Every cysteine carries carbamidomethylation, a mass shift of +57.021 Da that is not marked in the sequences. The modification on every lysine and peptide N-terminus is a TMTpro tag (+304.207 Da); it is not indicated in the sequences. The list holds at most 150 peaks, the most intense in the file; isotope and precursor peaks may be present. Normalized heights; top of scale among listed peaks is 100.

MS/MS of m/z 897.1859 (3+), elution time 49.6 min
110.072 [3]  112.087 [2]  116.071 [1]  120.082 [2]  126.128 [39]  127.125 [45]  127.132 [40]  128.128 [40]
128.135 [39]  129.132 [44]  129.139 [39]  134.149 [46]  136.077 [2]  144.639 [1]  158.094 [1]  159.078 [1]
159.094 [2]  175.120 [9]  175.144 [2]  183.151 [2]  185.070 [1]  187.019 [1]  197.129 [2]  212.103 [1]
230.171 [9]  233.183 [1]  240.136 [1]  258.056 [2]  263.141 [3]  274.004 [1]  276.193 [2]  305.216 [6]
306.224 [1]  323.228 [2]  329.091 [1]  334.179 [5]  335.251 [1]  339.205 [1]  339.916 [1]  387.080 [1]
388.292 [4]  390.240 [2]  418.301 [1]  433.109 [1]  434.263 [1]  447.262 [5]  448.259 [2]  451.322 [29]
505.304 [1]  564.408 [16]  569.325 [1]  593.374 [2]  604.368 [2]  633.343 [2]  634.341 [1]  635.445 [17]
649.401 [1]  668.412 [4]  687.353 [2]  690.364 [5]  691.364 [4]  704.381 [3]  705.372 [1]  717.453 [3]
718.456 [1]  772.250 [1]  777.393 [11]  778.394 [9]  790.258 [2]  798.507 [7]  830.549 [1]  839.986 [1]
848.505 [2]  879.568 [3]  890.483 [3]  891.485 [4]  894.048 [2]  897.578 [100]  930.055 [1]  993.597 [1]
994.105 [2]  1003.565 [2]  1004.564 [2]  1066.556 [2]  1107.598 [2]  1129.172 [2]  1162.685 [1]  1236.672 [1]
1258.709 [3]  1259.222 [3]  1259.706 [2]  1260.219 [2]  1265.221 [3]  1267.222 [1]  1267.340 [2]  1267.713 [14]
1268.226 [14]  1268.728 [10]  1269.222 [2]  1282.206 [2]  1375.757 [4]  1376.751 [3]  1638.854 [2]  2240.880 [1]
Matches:
1) EAVLITLNRPIVYAQPVAFDR	strong, 90%
Mods: only the fixed ones | Calculated monoisotopic mass: 2688.5288 Da | Error: +2.6 ppm | Intensity explained: 51% | Cleavages seen: 8 of 20 | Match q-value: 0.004 | Species: Mus musculus | Observed mass: 2688.536 Da | Residues whose order the peaks leave open: I5-R9, P10-Y13, A14-Q15, P16-D20
Peak identities: 112.087 immonium R-NH3 | 120.082 immonium F | 126.128 reporter ion | 127.125 reporter ion | 127.132 reporter ion | 128.128 reporter ion | 128.135 reporter ion | 129.132 reporter ion | 129.139 reporter ion | 134.149 reporter ion | 136.077 immonium Y | 158.094 y1-NH3 | 175.120 y1 | 305.216 cleaved tag | 434.263 b1 | 505.304 b2 | 604.368 b3 | 649.401 b9-NH3++ | 687.353 y6-NH3 | 704.381 y6 | 717.453 b4 | 718.456 b4 isotope | 894.048 b13++ | 993.597 b15++ | 994.105 b15++ isotope | 1375.757 y12 | 1376.751 y12 isotope

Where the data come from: Sample species: Mus musculus. Conditions of this sample: material: medial prefrontal cortex. The peptides result from digestion with trypsin. The peptides were measured on Orbitrap Fusion Lumos.